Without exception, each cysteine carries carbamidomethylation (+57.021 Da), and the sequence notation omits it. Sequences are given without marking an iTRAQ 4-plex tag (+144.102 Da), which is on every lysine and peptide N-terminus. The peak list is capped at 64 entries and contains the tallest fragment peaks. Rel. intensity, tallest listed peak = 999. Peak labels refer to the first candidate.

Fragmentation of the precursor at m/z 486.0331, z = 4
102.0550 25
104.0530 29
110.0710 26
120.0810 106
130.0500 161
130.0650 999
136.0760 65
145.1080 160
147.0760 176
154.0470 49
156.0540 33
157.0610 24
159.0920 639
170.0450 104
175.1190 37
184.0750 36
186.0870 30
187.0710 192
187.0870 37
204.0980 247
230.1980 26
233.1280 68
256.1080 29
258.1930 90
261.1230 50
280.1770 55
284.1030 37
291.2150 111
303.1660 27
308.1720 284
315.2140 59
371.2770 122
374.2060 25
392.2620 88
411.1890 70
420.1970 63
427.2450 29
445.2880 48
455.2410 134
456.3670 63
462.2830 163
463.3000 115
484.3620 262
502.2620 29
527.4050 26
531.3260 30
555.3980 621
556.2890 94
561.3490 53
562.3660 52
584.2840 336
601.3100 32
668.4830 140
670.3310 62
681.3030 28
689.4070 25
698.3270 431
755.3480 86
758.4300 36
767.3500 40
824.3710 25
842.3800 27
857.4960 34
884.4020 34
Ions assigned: 291.2150 -> y_1; 392.2620 -> y_2; 463.3000 -> y_3; 562.3660 -> y_4; 315.2140 -> b_2; 462.2830 -> b_3; 561.3490 -> b_4; 689.4070 -> b_5; 445.2880 -> y_3-H2O; 758.4300 -> b_6-H2O; 857.4960 -> b_7-H2O; 104.0530 -> Imm-M; 120.0810 -> Imm-F; 136.0760 -> Imm-Y; 145.1080 -> tag ion
Shortlist:
* GIFVQSVMPYLVATK - 0.90
Modified residues: only the fixed ones
Precursor mass error: -0.8 ppm
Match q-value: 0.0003
Protein match: Very-long-chain 3-oxoacyl-CoA reductase (Hsd17b12, O70503)
Residues: 224-238
Neutral mass: 1940.103 Da

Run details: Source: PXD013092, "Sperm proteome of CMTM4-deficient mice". Origin (species): Mus musculus. Sample conditions: material: sperm; itraq mix: Cmtm4 knockout and wild type. Protein digestion was performed with trypsin. Spectra were acquired on Q Exactive.